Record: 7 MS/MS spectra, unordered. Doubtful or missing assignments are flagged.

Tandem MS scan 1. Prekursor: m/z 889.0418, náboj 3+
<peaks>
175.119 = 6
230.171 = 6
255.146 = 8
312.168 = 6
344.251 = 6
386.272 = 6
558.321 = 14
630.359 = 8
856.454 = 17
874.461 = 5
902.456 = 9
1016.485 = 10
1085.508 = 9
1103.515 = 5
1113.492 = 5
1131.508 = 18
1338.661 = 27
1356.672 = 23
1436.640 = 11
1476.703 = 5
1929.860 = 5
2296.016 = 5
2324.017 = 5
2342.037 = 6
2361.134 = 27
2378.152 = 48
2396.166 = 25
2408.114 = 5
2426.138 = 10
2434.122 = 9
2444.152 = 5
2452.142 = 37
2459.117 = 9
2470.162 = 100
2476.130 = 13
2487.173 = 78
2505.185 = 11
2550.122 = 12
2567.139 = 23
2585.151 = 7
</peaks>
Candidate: [TMT6plex]-RGDSQEC[Carbamidomethyl]S[Phospho]PRS[Phospho]C[Carbamidomethyl]PELTSGPR
Estimated confidence: fairly high, 85%
Close rivals: none of these [very low, 15%]
Peaks accounted for: 175.119 = y1, 630.359 = y6, 856.454 = y8, 1016.485 = y9, 1436.640 = y12, 386.272 = b1, 558.321 = b3, 902.456 = b6, 255.146 = y2-NH3, 312.168 = y3-NH3, 1085.508 = y10-H3PO4, 1338.661 = y12-H3PO4, 1131.508 = b8-H3PO4, 874.461 = a6, 230.171 = cleaved tag

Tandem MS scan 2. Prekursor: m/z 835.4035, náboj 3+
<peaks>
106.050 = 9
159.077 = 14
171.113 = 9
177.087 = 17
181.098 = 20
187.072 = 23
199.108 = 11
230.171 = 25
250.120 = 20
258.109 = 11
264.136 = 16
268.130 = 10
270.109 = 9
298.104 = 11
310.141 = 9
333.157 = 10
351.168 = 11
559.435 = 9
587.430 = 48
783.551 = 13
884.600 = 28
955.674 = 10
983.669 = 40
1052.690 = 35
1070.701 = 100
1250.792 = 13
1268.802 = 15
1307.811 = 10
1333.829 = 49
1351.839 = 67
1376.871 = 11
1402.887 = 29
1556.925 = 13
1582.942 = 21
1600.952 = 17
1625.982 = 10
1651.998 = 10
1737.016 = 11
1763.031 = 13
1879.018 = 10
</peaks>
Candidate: [TMT6plex]-K[TMT6plex]PVTVSPTT[Phospho]PTS[Phospho]PTEGEAS
Estimated confidence: low, 60%
Close rivals: [TMT6plex]-K[TMT6plex]PVTVSPTT[Phospho]PTSPT[Phospho]EGEAS [very low, 15%]; [TMT6plex]-K[TMT6plex]PVTVSPTT[Phospho]PT[Phospho]SPTEGEAS [very low, 10%]; [TMT6plex]-K[TMT6plex]PVTVSPTTPTS[Phospho]PT[Phospho]EGEAS [very low, 5%]
Peaks accounted for (best match): 106.050 = y1, 177.087 = y2, 587.430 = b1, 783.551 = b3, 884.600 = b4, 983.669 = b5, 1070.701 = b6, 1268.802 = b8, 159.077 = y2-H2O, 1052.690 = b6-H2O, 1250.792 = b8-H2O, 1351.839 = b9-H3PO4, 559.435 = a1, 955.674 = a5, 171.113 = int PT-CO, 181.098 = int PT-H2O, 187.072 = int EG, 199.108 = int PT, 258.109 = int GEA, 230.171 = cleaved tag

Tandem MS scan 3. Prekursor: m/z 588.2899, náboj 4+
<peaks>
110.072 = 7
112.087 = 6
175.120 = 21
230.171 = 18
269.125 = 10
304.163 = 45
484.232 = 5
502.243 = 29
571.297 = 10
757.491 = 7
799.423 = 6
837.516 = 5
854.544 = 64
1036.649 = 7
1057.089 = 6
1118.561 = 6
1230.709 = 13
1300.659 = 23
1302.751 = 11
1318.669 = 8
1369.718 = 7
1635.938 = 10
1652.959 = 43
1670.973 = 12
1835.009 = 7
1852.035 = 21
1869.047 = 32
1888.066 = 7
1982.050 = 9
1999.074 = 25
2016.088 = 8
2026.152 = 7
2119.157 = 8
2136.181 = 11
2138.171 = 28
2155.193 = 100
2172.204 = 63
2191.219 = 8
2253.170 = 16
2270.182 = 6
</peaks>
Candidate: [TMT6plex]-DRES[Phospho]RS[Phospho]PFLK[TMT6plex]PDER
Estimated confidence: low, 60%
Close rivals: none of these [low, 40%]
Peaks accounted for: 175.120 = y1, 304.163 = y2, 1230.709 = y8, 502.243 = y13++++, 112.087 = imm. R-NH3, 230.171 = cleaved tag

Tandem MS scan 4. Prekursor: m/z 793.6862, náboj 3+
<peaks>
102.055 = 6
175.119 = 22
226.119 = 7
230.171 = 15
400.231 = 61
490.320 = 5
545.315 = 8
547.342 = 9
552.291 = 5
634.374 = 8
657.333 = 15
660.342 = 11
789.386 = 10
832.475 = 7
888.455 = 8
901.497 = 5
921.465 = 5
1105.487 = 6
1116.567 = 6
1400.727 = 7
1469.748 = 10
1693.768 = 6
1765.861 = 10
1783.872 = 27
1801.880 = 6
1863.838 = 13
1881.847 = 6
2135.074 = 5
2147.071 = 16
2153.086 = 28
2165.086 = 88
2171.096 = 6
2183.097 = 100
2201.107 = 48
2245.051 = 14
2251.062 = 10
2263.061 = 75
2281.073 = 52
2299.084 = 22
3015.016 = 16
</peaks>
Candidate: [TMT6plex]-SIDDEVVEQRS[Phospho]GSST[Phospho]PQR
Estimated confidence: medium, 70%
Close rivals: [TMT6plex]-SIDDEVVEQRS[Phospho]GS[Phospho]STPQR [very low, 15%]; [TMT6plex]-SIDDEVVEQRS[Phospho]GSS[Phospho]TPQR [very low, 10%]
Peaks accounted for (best match): 175.119 = y1, 400.231 = y3, 545.315 = b3, 660.342 = b4, 789.386 = b5, 888.455 = b6, 1116.567 = b8, 1400.727 = b10, 657.333 = y6-H3PO4, 1469.748 = b11-H3PO4, 1693.768 = b13-H2O, 1881.847 = b15-H3PO4, 102.055 = imm. E, 230.171 = cleaved tag

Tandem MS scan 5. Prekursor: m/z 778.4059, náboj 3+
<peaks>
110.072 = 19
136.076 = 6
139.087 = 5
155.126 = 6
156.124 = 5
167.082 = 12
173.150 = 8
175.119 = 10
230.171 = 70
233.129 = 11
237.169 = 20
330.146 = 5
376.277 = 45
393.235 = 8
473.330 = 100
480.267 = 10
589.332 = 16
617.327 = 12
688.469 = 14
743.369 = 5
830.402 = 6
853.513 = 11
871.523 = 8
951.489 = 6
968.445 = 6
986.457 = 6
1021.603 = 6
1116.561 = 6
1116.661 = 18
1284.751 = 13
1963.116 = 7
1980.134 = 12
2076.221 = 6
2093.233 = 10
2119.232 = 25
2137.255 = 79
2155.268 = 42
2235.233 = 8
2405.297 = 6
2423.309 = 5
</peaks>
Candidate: [TMT6plex]-VIRS[Phospho]ADVS[Phospho]PTTEGVK[TMT6plex]R
Estimated confidence: fairly high, 90%
Peaks accounted for: 175.119 = y1, 688.469 = y4, 1116.661 = y8, 951.489 = b6, 1284.751 = y10-H3PO4, 853.513 = b6-H3PO4, 230.171 = cleaved tag

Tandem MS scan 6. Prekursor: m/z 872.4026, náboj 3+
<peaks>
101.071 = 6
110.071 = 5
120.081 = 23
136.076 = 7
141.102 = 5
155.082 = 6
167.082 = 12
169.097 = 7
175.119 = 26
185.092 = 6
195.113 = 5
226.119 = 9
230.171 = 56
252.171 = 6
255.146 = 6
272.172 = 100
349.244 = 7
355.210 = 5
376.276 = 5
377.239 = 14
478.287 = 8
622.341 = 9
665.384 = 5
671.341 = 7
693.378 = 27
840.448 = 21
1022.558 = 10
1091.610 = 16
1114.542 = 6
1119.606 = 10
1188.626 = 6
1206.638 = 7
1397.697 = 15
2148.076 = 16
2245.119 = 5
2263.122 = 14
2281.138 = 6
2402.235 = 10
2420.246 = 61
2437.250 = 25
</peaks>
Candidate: [TMT6plex]-FTSGAFLS[Phospho]PSVSVQEC[Carbamidomethyl]RT[Phospho]PR
Estimated confidence: fairly high, 95%
Peaks accounted for: 175.119 = y1, 272.172 = y2, 377.239 = b1, 478.287 = b2, 622.341 = b4, 693.378 = b5, 840.448 = b6, 255.146 = y2-NH3, 355.210 = y3-H3PO4, 671.341 = y5-H3PO4, 1114.542 = y9-H3PO4, 1397.697 = y12-H3PO4, 1022.558 = b8-H3PO4, 1119.606 = b9-H3PO4, 1206.638 = b10-H3PO4, 349.244 = a1, 665.384 = a5, 167.082 = int PS-H2O, 185.092 = int PS, 101.071 = imm. Q, 120.081 = imm. F, 230.171 = cleaved tag

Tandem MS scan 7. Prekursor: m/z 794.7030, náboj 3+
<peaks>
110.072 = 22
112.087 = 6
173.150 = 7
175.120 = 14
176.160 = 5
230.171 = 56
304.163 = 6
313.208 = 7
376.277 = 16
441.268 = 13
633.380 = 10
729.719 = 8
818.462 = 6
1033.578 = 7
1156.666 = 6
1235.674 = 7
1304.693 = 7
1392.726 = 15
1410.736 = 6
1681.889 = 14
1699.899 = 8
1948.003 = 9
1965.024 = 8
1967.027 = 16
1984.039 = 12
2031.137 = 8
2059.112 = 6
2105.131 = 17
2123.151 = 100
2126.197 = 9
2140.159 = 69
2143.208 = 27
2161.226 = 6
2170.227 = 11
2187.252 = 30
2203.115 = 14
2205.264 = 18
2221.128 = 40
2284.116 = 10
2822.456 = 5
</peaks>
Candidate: [TMT6plex]-M[Oxidation]QPQS[Phospho]SGSLRS[Phospho]NAGAEK[TMT6plex]
Estimated confidence: very low, 35%
Close rivals: [TMT6plex]-M[Oxidation]QPQSS[Phospho]GSLRS[Phospho]NAGAEK[TMT6plex] [very low, 20%]; [TMT6plex]-M[Oxidation]QPQSSGS[Phospho]LRS[Phospho]NAGAEK[TMT6plex] [very low, 20%]; [TMT6plex]-M[Oxidation]QPQS[Phospho]S[Phospho]GSLRSNAGAEK[TMT6plex] [very low, 5%]; none of these [very low, 20%]
Peaks accounted for (best match): 376.277 = y1, 633.380 = y4, 818.462 = y6, 1156.666 = y9-H3PO4, 441.268 = b2-CH4SO, 112.087 = imm. R-NH3, 230.171 = cleaved tag

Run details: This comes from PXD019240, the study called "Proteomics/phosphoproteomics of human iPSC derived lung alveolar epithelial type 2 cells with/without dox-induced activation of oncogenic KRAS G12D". The sample was prepared from Homo sapiens. Proteins were proteolysed with trypsin. MS instrument: Q Exactive HF-X. Charge deconvolution was applied to those fragments whose charge was readable.